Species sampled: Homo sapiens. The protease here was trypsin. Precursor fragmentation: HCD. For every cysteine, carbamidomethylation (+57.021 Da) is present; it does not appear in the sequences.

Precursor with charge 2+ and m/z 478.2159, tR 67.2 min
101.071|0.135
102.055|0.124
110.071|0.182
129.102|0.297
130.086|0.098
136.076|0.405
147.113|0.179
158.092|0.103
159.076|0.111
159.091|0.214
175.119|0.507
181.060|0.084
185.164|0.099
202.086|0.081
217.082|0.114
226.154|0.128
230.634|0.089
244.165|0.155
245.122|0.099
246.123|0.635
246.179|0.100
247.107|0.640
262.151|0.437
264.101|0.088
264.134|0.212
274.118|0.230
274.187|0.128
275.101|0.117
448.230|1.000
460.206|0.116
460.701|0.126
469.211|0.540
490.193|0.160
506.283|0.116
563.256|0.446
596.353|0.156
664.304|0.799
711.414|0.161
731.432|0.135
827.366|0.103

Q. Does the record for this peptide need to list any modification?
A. No, none.

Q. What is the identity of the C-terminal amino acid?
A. Arginine, symbol R.

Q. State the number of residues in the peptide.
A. Length: 7 residues.

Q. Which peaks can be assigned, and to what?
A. 448.230 -> y3, 664.304 -> y5, 469.211 -> parent-18^2+, 175.119 -> y1, 563.256 -> y4, 262.151 -> y2, 136.076 -> Imm-Y, 274.118 -> b2-18, 159.091 -> Imm-W, 264.134 -> a2, 490.193 -> b4-18, 101.071 -> a1, 275.101 -> b2-17, 217.082 -> internal-TD, 158.092 -> y1-17, 827.366 -> y6, 245.122 -> y2-17

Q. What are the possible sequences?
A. QYTDWSR
Estimated probability: 99%

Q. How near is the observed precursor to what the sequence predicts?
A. Against the calculated m/z of 478.2170, the error is -2.4 ppm.

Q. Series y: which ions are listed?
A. y1, y2, y3, y4, y5 and y6.